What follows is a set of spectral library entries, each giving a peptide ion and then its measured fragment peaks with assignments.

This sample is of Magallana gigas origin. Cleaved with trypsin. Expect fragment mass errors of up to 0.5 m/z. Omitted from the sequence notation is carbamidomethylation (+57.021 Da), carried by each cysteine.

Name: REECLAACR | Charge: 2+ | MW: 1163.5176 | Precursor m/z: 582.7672
175.18 | 3.4 (y1)
181.07 | 3.1
227.13 | 2.6
242.20 | 3.4
260.24 | 10.4
286.12 | 2.9 (b2)
296.23 | 2.8
318.22 | 5.4 (y2-17)
324.19 | 32.2
346.23 | 15.3
369.29 | 4.9
387.25 | 3.2 (a3)
389.25 | 3.7 (y3-17)
415.31 | 7.5 (b3)
420.31 | 7.5
436.32 | 3.7
437.22 | 8.9
440.29 | 4.0 (y7^2)
477.22 | 2.9 (y4)
492.29 | 9.0
514.41 | 3.6
520.37 | 2.7
528.49 | 9.5
529.37 | 4.1
533.46 | 3.4
537.45 | 22.2
538.38 | 4.5
539.38 | 2.8
544.04 | 2.7
546.35 | 2.9
547.44 | 7.7
548.27 | 3.7
549.67 | 3.3
551.35 | 4.9
553.39 | 6.5
554.39 | 5.3
555.30 | 3.0
556.54 | 3.9
558.45 | 3.1
559.58 | 3.4
560.43 | 3.3
561.44 | 3.5
564.35 | 24.5
565.34 | 31.0
566.26 | 5.6
570.46 | 3.8
571.39 | 6.3
573.44 | 25.6
574.39 | 100.0
575.30 | 7.8
688.38 | 4.4 (b5)
750.37 | 15.2 (y6)
751.41 | 3.8 (y6 iso1)
759.37 | 13.8 (b6)
760.33 | 3.1 (b6 iso1)
813.36 | 3.3 (b7-17)
830.40 | 13.6 (b7)
831.48 | 6.5 (b7 iso1)
879.39 | 5.4 (y7)
990.41 | 7.8
991.40 | 5.4
1008.43 | 9.1 (y8)
1009.40 | 3.9 (y8 iso1)
1105.55 | 4.3
ID confidence: almost certain, 99%

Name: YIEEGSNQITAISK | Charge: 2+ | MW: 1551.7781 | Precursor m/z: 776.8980
249.17 | 17.2 (a2)
277.29 | 10.1
347.29 | 13.0 (y3)
406.20 | 10.1 (b3)
418.31 | 14.8 (y4)
460.33 | 9.6
519.25 | 32.9 (y5)
535.21 | 12.9 (b4)
618.53 | 12.3
620.64 | 12.5
621.34 | 14.6
629.99 | 14.3
632.36 | 11.6 (y6)
638.89 | 30.6 (y12^2)
661.39 | 8.8
662.47 | 9.1
668.09 | 9.1
669.20 | 8.8
679.29 | 9.3 (b6)
694.32 | 12.8
695.25 | 8.7
698.30 | 9.6
715.29 | 8.3
716.30 | 31.3
717.33 | 22.3
718.30 | 10.4
721.27 | 8.5
733.36 | 36.8
734.34 | 36.8
735.31 | 16.7
736.21 | 8.2
741.44 | 40.4
742.42 | 11.7
743.64 | 19.5
744.60 | 12.8
750.17 | 18.5
758.49 | 34.6
759.44 | 43.2
760.47 | 15.7
764.75 | 9.3
767.67 | 94.1 (p-18^2)
768.44 | 47.8
818.33 | 89.2
819.38 | 100.0
820.34 | 39.2
821.26 | 9.4
874.42 | 13.3 (y8)
921.19 | 8.5 (b8)
961.44 | 16.1 (y9)
975.48 | 11.6
1018.48 | 47.5 (y10)
1019.48 | 26.1 (y10 iso1)
1034.42 | 19.0 (b9)
1089.47 | 10.5
1092.43 | 33.9
1093.42 | 20.9
1135.37 | 9.8 (b10)
1147.52 | 31.4 (y11)
1148.57 | 17.1 (y11 iso1)
1206.33 | 15.2
1276.58 | 39.2 (y12)
1277.67 | 18.4 (y12 iso1)
1319.57 | 27.9 (b12)
1320.61 | 24.8 (b12 iso1)
ID confidence: almost certain, 99%

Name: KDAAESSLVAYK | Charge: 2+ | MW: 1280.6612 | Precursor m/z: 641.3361
226.22 | 5.0 (b2-18)
244.17 | 8.4 (b2)
310.24 | 15.2 (y2)
315.29 | 4.2 (b3)
381.24 | 23.2 (y3)
386.24 | 5.7 (b4)
480.34 | 6.8 (y4)
511.35 | 5.1
515.22 | 11.5 (b5)
516.23 | 3.9 (b5 iso1)
560.31 | 10.0
576.52 | 4.3
584.60 | 8.9
585.39 | 3.5
588.73 | 5.2
589.84 | 3.8
592.52 | 6.6
593.44 | 3.5
596.24 | 4.6
602.16 | 5.2 (b6)
605.11 | 4.4
606.06 | 10.0
608.88 | 4.0
609.86 | 4.2
613.39 | 4.7
615.46 | 6.6
619.90 | 5.8
623.58 | 14.5
624.44 | 10.4
627.27 | 4.1
632.15 | 42.7 (p-18^2)
632.96 | 100.0
633.80 | 8.0
680.49 | 5.4 (y6)
732.63 | 4.9
767.46 | 40.0 (y7)
768.47 | 14.6 (y7 iso1)
802.36 | 7.4 (b8)
803.51 | 4.2 (b8 iso1)
877.44 | 3.7
878.50 | 4.0 (y8-18)
883.39 | 4.1 (b9-18)
884.49 | 4.4 (b9-17)
896.46 | 31.8 (y8)
897.41 | 13.5 (y8 iso1)
898.48 | 3.3
901.47 | 19.5 (b9)
902.50 | 9.3 (b9 iso1)
955.48 | 4.1 (b10-17)
964.50 | 3.4
967.47 | 17.8 (y9)
968.47 | 10.0 (y9 iso1)
972.50 | 31.1 (b10)
973.47 | 10.9 (b10 iso1)
1021.43 | 8.9 (y10-17)
1038.49 | 32.6 (y10)
1039.47 | 20.9 (y10 iso1)
1040.36 | 3.9
1135.50 | 19.1 (b11)
1136.58 | 12.6
1137.56 | 3.4
1153.53 | 63.8 (y11)
1154.51 | 31.9 (y11 iso1)
1155.53 | 9.3
ID confidence: almost certain, 99%